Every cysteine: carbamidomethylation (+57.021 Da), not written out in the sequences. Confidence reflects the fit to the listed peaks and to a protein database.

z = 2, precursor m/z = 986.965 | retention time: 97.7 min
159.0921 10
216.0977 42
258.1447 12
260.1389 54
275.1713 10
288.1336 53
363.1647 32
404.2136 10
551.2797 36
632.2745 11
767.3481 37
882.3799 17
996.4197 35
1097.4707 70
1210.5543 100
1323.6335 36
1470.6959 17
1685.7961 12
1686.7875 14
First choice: TWSQFILTNDTDFEQK
Reliability: very strong
PTMs: none | Chemical formula: C89H129N21O30 | Theoretical neutral mass: 1971.9214 Da | Share of listed intensity explained: 100% | Bond coverage: 11 of 15 | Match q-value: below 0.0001 | Precursor neutral mass: 1971.915 Da | Order not shown by the fragments: T1-W2, S3-Q4, T11-D12, Q15-K16
What each peak is:
y2: 275.1713
y3: 404.2136
y4: 551.2797
y6: 767.3481
y7: 882.3799
y8: 996.4197
y9: 1097.4707
y10: 1210.5543
y11: 1323.6335
y12: 1470.6959
y14: 1685.7961
b2: 288.1336
y2-NH3: 258.1447
b5-H2O: 632.2745
a2: 260.1389
int SQ: 216.0977
int SQF: 363.1647
immonium W: 159.0921
y14 13C: 1686.7875

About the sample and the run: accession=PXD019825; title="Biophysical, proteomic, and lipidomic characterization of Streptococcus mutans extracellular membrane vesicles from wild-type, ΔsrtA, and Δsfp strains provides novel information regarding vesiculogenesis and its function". Sample organism: Streptococcus mutans serotype C. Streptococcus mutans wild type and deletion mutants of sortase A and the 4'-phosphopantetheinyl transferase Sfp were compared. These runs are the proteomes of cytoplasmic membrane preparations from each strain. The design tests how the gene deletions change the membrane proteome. Recorded for this sample: material: cytoplasmic membrane; medium: Terleckyj defined medium; genotype: sfp deletion. Digestion of the proteins employed trypsin. Acquisition instrument: Q Exactive HF.